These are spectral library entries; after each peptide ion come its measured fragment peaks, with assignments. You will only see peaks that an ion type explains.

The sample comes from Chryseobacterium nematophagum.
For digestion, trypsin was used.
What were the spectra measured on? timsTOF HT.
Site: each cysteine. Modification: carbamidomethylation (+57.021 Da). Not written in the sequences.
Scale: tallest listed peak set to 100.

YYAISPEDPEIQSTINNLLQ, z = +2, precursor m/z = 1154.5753
<pre>
#1 260.1596 / 11 = y2
#2 327.1332 / 9 = b2
#3 398.1699 / 33 = b3
#4 429.1631 / 17 = int(SPED)
#5 483.2617 / 26 = a4
#6 487.2893 / 16 = y4
#7 511.2549 / 23 = b4
#8 568.2278 / 10 = int(PEDPE)
#9 598.2831 / 49 = b5
#10 601.3300 / 36 = y5
#11 815.4634 / 17 = y7
#12 824.3905 / 38 = b7
#13 884.4977 / 8 = y8-H2O
#14 902.4908 / 18 = y8
#15 939.4122 / 44 = b8
#16 1030.5533 / 36 = y9
#17 1278.5740 / 10 = b11
#18 1406.6549 / 15 = b12
#19 1493.6686 / 8 = b13
#20 1594.7062 / 11 = b14
#21 2030.9614 / 10 = b18-H2O
#22 2048.9978 / 100 = b18
</pre>
Confidence in the match: 99%

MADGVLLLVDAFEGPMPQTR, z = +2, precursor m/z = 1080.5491
<pre>
#1 474.2057 / 9 = b5
#2 501.2794 / 9 = y4
#3 587.2836 / 14 = b6
#4 700.3697 / 31 = b7
#5 711.3704 / 11 = y6-H2O
#6 786.3950 / 46 = y7
#7 813.4580 / 22 = b8
#8 912.5222 / 18 = b9
#9 915.4306 / 22 = y8
#10 1098.5892 / 8 = b11
#11 1133.5483 / 10 = y10
#12 1248.5629 / 26 = y11
#13 1347.6333 / 16 = y12
#14 2160.0945 / 100 = precursor
</pre>
Confidence in the match: 99%